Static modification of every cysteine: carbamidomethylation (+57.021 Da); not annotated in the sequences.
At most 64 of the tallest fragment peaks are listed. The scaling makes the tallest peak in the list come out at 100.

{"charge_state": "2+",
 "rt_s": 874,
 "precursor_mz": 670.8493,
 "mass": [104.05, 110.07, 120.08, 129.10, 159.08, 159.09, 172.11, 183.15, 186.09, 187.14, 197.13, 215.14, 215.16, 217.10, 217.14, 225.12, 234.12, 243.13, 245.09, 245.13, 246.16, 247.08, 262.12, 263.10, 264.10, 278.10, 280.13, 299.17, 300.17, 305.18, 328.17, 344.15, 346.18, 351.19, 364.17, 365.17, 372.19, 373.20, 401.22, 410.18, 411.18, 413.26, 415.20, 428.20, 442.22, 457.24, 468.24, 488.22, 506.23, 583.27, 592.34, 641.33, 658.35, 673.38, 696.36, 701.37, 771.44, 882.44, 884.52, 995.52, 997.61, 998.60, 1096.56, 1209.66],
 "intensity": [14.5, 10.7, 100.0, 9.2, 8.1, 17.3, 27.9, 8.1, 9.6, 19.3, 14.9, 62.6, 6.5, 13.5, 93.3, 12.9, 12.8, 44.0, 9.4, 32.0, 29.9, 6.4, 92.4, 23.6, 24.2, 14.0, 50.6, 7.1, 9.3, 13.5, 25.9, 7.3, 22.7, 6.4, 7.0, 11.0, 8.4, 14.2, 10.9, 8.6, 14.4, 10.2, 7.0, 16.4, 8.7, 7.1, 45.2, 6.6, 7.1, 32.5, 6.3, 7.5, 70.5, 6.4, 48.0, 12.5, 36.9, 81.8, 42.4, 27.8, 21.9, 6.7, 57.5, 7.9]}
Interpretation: MLTLWLDYGTK [0.99]
Elemental formula: C63H97N13O17S
Precursor mass error: -0.4 ppm
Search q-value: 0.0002
Neutral mass: 1339.684 Da
Residues the ladder does not order: G9-K11
Peaks accounted for:
104.05	imm. M
129.10	y1-H2O
159.09	imm. W
217.14	a2
245.13	b2
305.18	y3
328.17	b3-H2O
346.18	b3
401.22	int(TLW)
415.20	int(WLD)
468.24	y4
583.27	y5
696.36	y6
882.44	y7
995.52	y8
1096.56	y9
1209.66	y10

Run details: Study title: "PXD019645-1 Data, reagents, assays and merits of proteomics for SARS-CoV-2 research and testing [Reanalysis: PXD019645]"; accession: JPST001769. The digest was prepared with trypsin. Instrument = Orbitrap Fusion Lumos.